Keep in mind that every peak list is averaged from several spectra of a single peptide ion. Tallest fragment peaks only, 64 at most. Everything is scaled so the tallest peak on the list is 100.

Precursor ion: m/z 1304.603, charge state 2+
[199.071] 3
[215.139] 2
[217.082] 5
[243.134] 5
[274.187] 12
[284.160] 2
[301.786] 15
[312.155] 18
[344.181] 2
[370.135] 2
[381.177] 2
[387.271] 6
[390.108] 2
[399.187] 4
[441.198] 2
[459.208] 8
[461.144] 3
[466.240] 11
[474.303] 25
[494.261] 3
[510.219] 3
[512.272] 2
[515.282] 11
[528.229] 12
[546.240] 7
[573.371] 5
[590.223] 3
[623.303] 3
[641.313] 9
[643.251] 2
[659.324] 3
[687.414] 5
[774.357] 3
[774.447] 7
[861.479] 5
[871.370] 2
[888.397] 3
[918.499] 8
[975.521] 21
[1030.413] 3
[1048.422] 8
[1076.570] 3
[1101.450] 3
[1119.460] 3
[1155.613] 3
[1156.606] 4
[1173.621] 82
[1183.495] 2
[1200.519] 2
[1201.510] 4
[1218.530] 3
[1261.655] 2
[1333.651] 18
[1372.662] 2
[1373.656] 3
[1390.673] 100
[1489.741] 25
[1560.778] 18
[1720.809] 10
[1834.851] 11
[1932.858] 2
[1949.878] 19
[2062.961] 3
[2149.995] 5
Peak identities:
y2 +VR	274.19
y3 +I	387.27
y4 +S	474.30
y5 +V	573.37
y6 +N	687.41
y7 +S	774.45
y8 +S	861.48
y9 +G	918.50
y10 +G	975.52
y11 +T	1076.57
y12 +P	1173.62
y13 +C[Carbamidomethyl]	1333.65
y14 +G	1390.67
y15 +V	1489.74
y16 +A	1560.78
y17 +C[Carbamidomethyl]	1720.81
y18 +N	1834.85
y19 +D	1949.88
y20 +I	2062.96
y21 +S	2150.00
b2 +DT	217.08
b4 +LE	459.21
b5 +S	546.24
b6 +I	659.32
b7 +D	774.36
b8 +N	888.40
b9 +C[Carbamidomethyl]	1048.42
b10 +A	1119.46
b11 +V	1218.53
y12-H2O	1155.61
y14-H2O	1372.66
y14-NH3	1373.66
y19-NH3	1932.86
b2-H2O	199.07
b3-H2O	312.16
b4-H2O	441.20
b5-H2O	528.23
b6-H2O	641.31
b8-NH3	871.37
b9-H2O	1030.41
b10-H2O	1101.45
b11-H2O	1200.52
b11-NH3	1201.51
TL internal	215.14
LE internal	243.13
TLE internal	344.18
DNC[Carbamidomethyl] internal	390.11
DNC[Carbamidomethyl]A internal	461.14
y12-H2O isotope	1156.61
Top candidate: DTLESIDNC[Carbamidomethyl]AVGC[Carbamidomethyl]PTGGSSNVSIVR, firm, 99%
Mods: carbamidomethylation on C9 and carbamidomethylation on C13 | Formula: C104H174N32O42S2 | Monoisotopic mass: 2607.1905 Da | Matched intensity: 89% | Residues whose order the peaks leave open: D1-T2, L3-E4, V24-R25

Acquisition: Sample origin: Escherichia coli. Ion dissociation was performed by HCD.